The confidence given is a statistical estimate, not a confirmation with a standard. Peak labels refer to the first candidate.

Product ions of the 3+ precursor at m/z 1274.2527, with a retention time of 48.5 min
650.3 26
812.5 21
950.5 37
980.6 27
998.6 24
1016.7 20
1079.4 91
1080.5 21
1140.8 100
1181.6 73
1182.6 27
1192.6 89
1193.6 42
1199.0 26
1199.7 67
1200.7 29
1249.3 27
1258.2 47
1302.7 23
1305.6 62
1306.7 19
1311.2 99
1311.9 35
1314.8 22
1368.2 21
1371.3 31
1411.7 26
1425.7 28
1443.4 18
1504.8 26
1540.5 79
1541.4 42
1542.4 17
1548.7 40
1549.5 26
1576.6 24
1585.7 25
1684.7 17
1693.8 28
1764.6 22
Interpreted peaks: y5 at 650.3, b7 at 812.5, y8 at 950.5, b9-H2O at 980.6, b9 at 998.6, y9 at 1079.4, y9 isotope at 1080.5, y19++ at 1140.8, b11-H2O at 1181.6, y10 at 1192.6, y10 isotope at 1193.6, b11 at 1199.7, b11 isotope at 1200.7, b22-H2O++ at 1249.3, b22++ at 1258.2, y11 at 1305.6, y11 isotope at 1306.7, y22++ at 1311.2, b23++ at 1314.8, y23++ at 1368.2, b24++ at 1371.3, y24++ at 1411.7, b13 at 1425.7, y26++ at 1504.8, b14 at 1540.5, b14 isotope at 1541.4, y13 at 1548.7, y13 isotope at 1549.5, b28-H2O++ at 1576.6, b28++ at 1585.7, b30-H2O++ at 1684.7, b30++ at 1693.8
Likeliest peptide: FLHTALESVSNPEDPEC[Carbamidomethyl]ESEGWLLENSVSETWK selected as M+1
How sure: 90%
Matched intensity: 88%
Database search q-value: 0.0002
From protein: Peripherin-2 (Prph2, P17438)
Position in protein: 285-317
Residues whose order the peaks leave open: F1-E7, S8-V9, P12-E13, P15-E20, G21-W22, N26-V28, S29-E30, T31-K33

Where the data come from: Sampled organism(s): Rattus norvegicus. Experimental condition: strain: Brown Norway; material: retina. Proteins were subjected to digestion with trypsin. The experiment used LTQ Orbitrap Velos as its mass spectrometer. Fragment tolerance: 0.5 m/z.